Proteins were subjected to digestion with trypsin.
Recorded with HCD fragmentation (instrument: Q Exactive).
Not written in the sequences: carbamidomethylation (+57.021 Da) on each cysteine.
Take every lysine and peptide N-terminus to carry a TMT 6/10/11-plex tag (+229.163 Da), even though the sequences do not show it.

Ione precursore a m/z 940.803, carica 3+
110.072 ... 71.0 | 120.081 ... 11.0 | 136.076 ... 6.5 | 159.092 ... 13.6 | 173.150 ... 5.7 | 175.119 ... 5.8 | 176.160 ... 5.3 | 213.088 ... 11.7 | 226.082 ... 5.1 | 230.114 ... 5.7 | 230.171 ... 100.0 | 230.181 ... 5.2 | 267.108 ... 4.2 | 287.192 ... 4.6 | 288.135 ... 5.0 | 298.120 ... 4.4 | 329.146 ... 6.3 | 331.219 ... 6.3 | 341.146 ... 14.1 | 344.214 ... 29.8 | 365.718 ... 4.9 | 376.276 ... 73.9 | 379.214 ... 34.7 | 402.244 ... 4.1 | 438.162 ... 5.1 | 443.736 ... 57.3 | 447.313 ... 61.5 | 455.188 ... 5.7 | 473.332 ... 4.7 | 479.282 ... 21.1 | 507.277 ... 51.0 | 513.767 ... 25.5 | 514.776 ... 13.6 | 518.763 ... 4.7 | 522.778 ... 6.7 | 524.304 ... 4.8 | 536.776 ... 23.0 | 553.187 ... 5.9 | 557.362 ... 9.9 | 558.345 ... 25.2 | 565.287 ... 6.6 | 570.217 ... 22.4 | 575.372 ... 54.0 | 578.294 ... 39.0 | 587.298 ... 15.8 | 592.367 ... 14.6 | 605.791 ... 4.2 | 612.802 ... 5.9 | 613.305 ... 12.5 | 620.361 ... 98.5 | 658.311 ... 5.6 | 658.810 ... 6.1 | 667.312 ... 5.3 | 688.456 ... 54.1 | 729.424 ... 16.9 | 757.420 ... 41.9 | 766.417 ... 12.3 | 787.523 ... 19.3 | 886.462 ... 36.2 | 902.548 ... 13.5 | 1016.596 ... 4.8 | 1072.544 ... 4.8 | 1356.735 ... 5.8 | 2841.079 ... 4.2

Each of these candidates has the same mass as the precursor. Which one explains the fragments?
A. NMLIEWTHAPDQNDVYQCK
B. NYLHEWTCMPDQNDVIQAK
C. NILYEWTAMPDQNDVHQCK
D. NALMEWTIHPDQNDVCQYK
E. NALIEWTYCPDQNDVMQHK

Option: B; peptide: NYLHEWTCMPDQNDVIQAK. A count of matched b and y ions gives 3 for A, 19 for B, 3 for C, 3 for D and 2 for E.

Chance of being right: 0.99
Ions assigned:
y1 +K: 376.28
y2 +A: 447.31
y3 +Q: 575.37
y4 +I: 688.46
y5 +V: 787.52
y6 +D: 902.55
y7 +N: 1016.60
y10 +PDQ: 1356.74
b1 +N: 344.21
b2 +Y: 507.28
b3 +L: 620.36
b4 +H: 757.42
b4++: 379.21
b5 +E: 886.46
b5++: 443.74
b6 +W: 1072.54
b6++: 536.78
b7++ +T: 587.30
b8++ +C: 667.31
y3-H2O: 557.36
y3-NH3: 558.35
b7-H2O++: 578.29
b8-H2O++: 658.31
a2: 479.28
a3: 592.37
a4: 729.42
int PD: 213.09
int HE: 267.11
int WT: 288.14
int NDV: 329.15
int PDQ: 341.15
int PDQN: 455.19
int PDQND: 570.22
H immonium: 110.07
Y immonium: 136.08
W immonium: 159.09
tag ion: 230.17
b8-H2O++ isotope: 658.81